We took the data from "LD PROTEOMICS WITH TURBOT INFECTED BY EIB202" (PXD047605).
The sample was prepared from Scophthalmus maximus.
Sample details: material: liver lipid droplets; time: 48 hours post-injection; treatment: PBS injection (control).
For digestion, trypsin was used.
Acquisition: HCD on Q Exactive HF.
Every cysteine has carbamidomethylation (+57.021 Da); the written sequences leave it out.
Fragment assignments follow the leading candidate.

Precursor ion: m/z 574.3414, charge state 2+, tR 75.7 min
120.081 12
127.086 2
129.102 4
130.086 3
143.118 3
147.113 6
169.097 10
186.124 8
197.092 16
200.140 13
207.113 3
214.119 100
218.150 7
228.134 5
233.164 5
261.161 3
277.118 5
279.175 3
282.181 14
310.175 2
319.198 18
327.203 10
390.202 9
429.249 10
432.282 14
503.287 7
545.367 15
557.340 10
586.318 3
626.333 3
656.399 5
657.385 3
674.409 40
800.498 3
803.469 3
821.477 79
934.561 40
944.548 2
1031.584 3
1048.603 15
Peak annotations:
120.081 immonium F
129.102 y1-H2O
130.086 y1-NH3
147.113 y1
186.124 a2
197.092 b2-NH3
200.140 y2-H2O
214.119 b2
218.150 y2
228.134 NI internal
233.164 IF-CO internal
261.161 IF internal
277.118 FE internal
310.175 b3-NH3
319.198 y3
327.203 b3
390.202 IFE internal
432.282 y4
503.287 IFEI internal
545.367 y5
656.399 y6-H2O
657.385 y6-NH3
674.409 y6
803.469 y7-H2O
821.477 y7
934.561 y8
1031.584 y9-NH3
1048.603 y9
Leading candidate: VNIFEILTAK, secure, 99%
Monoisotopic mass: 1146.6649 Da | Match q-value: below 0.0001 | Neutral mass: 1146.668 Da | Residues the ladder does not order: none